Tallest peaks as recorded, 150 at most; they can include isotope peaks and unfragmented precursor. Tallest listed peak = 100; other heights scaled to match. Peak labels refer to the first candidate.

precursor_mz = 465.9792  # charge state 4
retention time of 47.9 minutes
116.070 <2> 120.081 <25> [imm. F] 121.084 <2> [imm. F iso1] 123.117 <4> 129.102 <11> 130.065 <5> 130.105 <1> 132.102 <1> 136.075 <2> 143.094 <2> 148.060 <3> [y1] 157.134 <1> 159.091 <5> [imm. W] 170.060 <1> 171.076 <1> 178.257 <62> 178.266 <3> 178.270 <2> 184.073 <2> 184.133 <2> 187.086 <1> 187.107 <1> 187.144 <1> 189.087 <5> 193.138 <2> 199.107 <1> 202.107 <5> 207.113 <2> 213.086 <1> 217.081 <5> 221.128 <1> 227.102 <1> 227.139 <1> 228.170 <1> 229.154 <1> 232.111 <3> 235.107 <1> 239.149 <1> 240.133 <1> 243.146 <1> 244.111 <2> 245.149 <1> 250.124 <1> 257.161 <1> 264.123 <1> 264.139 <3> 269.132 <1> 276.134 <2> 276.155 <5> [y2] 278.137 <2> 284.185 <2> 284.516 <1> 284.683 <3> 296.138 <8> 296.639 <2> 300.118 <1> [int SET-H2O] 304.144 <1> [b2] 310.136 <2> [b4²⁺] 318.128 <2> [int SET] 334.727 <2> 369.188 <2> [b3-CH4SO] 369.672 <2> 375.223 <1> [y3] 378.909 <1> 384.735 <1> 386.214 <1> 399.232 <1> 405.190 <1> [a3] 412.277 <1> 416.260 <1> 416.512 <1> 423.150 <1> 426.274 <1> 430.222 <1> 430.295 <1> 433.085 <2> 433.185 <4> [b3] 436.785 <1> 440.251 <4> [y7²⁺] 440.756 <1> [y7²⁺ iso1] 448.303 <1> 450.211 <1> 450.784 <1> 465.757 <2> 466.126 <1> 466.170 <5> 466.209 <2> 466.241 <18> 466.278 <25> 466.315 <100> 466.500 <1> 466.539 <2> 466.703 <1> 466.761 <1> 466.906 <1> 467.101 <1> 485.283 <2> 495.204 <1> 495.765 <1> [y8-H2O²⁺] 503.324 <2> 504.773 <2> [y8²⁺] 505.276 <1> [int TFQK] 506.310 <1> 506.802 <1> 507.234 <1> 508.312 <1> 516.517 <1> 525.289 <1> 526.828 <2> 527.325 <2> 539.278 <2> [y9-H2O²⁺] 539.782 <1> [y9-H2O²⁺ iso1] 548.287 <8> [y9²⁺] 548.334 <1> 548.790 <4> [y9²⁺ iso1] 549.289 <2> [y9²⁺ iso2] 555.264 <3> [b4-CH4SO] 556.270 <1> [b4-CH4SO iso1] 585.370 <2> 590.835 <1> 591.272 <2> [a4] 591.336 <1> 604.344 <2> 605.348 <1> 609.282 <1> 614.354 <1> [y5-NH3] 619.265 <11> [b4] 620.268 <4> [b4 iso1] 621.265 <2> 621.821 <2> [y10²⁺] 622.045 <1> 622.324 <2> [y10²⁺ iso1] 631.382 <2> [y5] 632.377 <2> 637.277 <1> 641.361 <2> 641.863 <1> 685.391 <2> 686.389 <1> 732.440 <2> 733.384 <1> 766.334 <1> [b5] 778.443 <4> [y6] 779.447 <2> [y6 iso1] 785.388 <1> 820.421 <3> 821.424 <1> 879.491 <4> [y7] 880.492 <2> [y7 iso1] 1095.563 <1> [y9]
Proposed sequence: M[Oxidation]REWFSETFQKVKE (99%)
Chemical formula: C84H125N21O25S | Share of listed intensity explained: 24% | Backbone bonds with an ion: 11 of 13 | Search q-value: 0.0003 | Protein match: Apolipoprotein C-I (APOC1, P02654)

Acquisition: The biological material was derived from Homo sapiens. The sample: material: brain tumor tissue; clinical group: medulloblastoma; extract: HLA class II immunoprecipitation (Tü39 and L243). Digestion: none; peptides measured without protease treatment. Spectra were acquired by HCD fragmentation; the instrument was Orbitrap Fusion Lumos.